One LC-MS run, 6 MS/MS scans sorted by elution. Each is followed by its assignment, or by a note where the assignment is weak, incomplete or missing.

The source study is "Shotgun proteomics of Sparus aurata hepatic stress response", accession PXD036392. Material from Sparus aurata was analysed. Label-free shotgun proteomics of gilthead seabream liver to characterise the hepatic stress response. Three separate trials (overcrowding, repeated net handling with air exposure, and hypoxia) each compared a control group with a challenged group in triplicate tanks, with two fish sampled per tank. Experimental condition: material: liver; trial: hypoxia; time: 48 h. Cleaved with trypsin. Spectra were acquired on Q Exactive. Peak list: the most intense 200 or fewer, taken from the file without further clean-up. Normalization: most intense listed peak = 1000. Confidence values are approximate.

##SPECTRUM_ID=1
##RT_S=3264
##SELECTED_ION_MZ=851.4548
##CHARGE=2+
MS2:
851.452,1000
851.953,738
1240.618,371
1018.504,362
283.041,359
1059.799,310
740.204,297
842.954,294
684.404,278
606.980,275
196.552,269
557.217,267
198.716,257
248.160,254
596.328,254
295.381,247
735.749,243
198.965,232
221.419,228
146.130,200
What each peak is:
| m/z | ion |
|---|---|
| 248.160 | y2 |
| 1018.504 | y9 |
| 684.404 | b6 |
| 1240.618 | b11 |
| 842.954 | p-NH3^2+ |
| 851.452 | p^2+ |
| 557.217 | internal PSEQD |
| 851.953 | p^2+ iso1 |
ID: ALRETLPSEQDLTTK
Reliability: 0.60
Neutral mass: 1700.895 Da

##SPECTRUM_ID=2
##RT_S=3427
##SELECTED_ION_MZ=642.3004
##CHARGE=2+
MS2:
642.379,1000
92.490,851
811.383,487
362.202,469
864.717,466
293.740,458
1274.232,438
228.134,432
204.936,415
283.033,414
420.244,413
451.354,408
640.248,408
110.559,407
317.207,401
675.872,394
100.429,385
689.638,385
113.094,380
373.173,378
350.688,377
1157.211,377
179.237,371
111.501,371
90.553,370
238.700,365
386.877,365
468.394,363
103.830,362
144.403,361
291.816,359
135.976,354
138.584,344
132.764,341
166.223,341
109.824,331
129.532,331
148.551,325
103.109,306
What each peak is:
| m/z | ion |
|---|---|
| 420.244 | y4 |
| 811.383 | y7 |
| 228.134 | b2 |
ID: LNNMFEDSSVK
Reliability: 0.90
Elemental formula: C54H86N14O20S
Precursor error: -0.1 ppm
Share of listed intensity explained: 8%
Neutral mass: 1282.586 Da
Residues whose order the peaks leave open: L1-N2, N3-M4, F5-D7, S8-K11

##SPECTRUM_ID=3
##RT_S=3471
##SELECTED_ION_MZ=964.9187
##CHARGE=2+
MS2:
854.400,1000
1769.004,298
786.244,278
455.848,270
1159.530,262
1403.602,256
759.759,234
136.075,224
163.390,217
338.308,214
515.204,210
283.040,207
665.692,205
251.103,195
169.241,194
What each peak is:
| m/z | ion |
|---|---|
| 854.400 | y8 |
| 1159.530 | y11 |
| 1403.602 | y13 |
| 251.103 | b2 |
| 136.075 | Imm-Y |
ID: YSQFDETGFPTHDAEGK
Reliability: 0.90
Elemental formula: C85H117N21O31
Precursor error: +0.2 ppm
Share of listed intensity explained: 45%
Neutral mass: 1927.823 Da
Residues whose order the peaks leave open: Y1-S2, Q3-F4, D5-E6, T7-F9, P10-K17

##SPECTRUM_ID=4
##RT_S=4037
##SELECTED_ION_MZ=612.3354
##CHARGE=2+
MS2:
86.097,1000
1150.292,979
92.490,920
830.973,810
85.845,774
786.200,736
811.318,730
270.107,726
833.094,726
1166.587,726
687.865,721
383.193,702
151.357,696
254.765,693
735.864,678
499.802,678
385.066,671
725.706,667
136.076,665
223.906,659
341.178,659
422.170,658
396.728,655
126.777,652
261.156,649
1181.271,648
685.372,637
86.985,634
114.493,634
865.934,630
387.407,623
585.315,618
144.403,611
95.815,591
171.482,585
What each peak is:
| m/z | ion |
|---|---|
| 261.156 | y2 |
| 383.193 | b4 |
| 341.178 | y3-NH3 |
| 86.097 | Imm-L/I |
ID: LPGDAILGEPNK
Reliability: 0.60
Neutral mass: 1222.656 Da

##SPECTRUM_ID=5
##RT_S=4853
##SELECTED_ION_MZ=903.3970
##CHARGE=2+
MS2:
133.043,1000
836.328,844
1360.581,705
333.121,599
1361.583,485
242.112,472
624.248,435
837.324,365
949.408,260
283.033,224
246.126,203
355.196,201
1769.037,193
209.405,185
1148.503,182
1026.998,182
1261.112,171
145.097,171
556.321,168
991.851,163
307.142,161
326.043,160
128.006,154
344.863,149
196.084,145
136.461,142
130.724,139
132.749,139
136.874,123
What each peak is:
| m/z | ion |
|---|---|
| 307.142 | y2 |
| 624.248 | y5 |
| 836.328 | y7 |
| 949.408 | y8 |
| 1148.503 | y10 |
| 1360.581 | y12 |
| 333.121 | b3 |
| 145.097 | a2 |
| 133.043 | Imm-C(cam) |
| 1361.583 | y12 iso1 |
ID: TAC(cam)LPDAQLPDGMEC(cam)K
Reliability: 0.90
Elemental formula: C73H120N20O27S3
Precursor error: +0.0 ppm
Share of listed intensity explained: 57%
Neutral mass: 1804.779 Da
Residues whose order the peaks leave open: T1-C3, P5-D6, A7-Q8, P10-D11, G12-E14, C15-K16

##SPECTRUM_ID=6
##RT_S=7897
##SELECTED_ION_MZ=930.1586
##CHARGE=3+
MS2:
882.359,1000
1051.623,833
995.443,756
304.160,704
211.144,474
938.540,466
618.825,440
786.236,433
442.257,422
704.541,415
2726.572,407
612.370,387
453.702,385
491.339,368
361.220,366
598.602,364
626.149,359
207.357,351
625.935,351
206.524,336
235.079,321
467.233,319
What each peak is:
| m/z | ion |
|---|---|
| 304.160 | y2 |
| 882.359 | y7 |
| 995.443 | y8 |
| 938.540 | b9 |
| 1051.623 | b10 |
ID: VLSRPLASNLPLLYQQLGQDYDER
Reliability: 0.60
Neutral mass: 2787.454 Da